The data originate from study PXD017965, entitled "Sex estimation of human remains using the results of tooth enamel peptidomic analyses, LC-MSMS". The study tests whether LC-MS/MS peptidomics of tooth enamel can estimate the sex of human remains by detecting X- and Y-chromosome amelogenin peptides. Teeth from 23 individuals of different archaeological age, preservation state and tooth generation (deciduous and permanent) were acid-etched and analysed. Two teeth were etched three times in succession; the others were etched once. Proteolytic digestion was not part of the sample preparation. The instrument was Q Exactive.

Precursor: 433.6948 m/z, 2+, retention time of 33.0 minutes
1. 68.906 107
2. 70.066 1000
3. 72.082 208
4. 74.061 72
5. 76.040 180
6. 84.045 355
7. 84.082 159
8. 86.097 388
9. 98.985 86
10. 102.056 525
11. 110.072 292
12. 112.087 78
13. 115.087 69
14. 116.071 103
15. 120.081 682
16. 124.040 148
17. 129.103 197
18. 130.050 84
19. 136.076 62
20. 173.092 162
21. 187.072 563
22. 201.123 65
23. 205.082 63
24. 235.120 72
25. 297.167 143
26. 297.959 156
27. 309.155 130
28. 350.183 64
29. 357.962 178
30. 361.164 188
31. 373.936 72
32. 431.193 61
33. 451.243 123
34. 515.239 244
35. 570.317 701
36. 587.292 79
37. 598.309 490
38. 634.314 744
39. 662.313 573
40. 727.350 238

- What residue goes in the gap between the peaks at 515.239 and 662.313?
  The interval measures 147.074 and matches phenylalanine (F), residue mass 147.068.

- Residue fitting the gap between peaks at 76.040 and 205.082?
  The interval measures 129.042 and matches glutamate (E), residue mass 129.043.

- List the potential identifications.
  GM[Oxidation]RPGFEG
Match confidence: 99%
Not ruled out: nothing close

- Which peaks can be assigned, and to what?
  70.07 → imm P
76.04 → y1
84.05 → imm E-H2O
102.06 → imm E
112.09 → imm R-NH3
120.08 → imm F
187.07 → y2-H2O
205.08 → y2
297.17 → b3-CH4SO
361.16 → b3
431.19 → internal PGFE
451.24 → b5-CH4SO
515.24 → b5
598.31 → b6-CH4SO
634.31 → a6
662.31 → b6
727.35 → b7-CH4SO

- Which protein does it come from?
  Ameloblastin (AMBN, Q9NP70), residues 284 to 291.

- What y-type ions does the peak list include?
  y1 and y2.

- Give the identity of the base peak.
  m/z 70.066 represents imm P, namely the immonium ion of proline.

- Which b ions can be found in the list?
  b3, b5 and b6.